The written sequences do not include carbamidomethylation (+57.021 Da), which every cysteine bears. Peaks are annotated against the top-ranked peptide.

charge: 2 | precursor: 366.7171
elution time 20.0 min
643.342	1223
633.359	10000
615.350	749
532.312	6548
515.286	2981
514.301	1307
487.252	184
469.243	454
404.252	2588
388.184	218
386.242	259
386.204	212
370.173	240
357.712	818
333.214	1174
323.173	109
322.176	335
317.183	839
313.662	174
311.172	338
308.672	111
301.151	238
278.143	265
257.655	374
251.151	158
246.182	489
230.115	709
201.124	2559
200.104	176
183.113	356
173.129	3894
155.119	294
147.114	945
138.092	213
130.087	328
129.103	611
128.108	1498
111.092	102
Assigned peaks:
y1 +K	147.114
y2 +V	246.182
y3 +S	333.214
y4 +A	404.252
y5 +Q	532.312
y6 +T	633.359
y6 2+	317.183
b2 +VT	201.124
b5 +QAS	487.252
y1-H2O	129.103
y1-NH3	130.087
y4-H2O	386.242
y5-H2O	514.301
y5-NH3	515.286
y5-H2O 2+	257.655
y6-H2O	615.350
y6-NH3 2+	308.672
b2-H2O	183.113
b3-H2O	311.172
b5-H2O	469.243
a2	173.129
precursor-H2O 2+	357.712
int. QA	200.104
int. TQ	230.115
int. TQA	301.151
int. QASV	386.204
int. TQAS	388.184
Ranking:
  VTQASVK (prob. 0.99)
Modifications: none | Bonds covered: 6 of 6 | Measured neutral mass: 731.420 Da

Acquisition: organism=Homo sapiens. The enzyme used for digestion was trypsin. Fragmentation mode: HCD.